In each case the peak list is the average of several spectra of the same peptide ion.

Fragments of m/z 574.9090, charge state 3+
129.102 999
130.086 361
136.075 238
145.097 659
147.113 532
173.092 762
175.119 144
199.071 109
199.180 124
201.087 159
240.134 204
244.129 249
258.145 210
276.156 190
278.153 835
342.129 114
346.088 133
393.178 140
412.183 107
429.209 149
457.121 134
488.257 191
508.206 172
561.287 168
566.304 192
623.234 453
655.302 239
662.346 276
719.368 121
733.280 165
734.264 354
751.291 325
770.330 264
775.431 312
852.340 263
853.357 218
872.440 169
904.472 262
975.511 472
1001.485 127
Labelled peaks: 129.102: y1-H2O, 130.086: y1-NH3, 147.113: y1, 240.134: b2-H2O, 258.145: b2, 278.153: y2, 342.129: PED internal, 346.088: DDD internal, 393.178: y3, 412.183: b4-NH3, 429.209: b4, 508.206: y4, 623.234: y5, 655.302: b6, 734.264: y6-NH3, 751.291: y6, 770.330: b7, 852.340: y7, 853.357: y7 iso1
Candidate sequences: {"KENGPEDTTQDDDMK": 0.99}
Modifications: none | Chemical formula: C67H107N19O32S | Cleavages seen: 11 of 14 | Protein match: RNA polymerase sigma factor RpoS (rpoS, P13445) | Position in protein: 242-256 | Taxon: Escherichia coli | Stretches of unproven order: K1-E2, N3-G4, P5-E6

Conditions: This sample is of Escherichia coli origin. Ion dissociation was performed by HCD.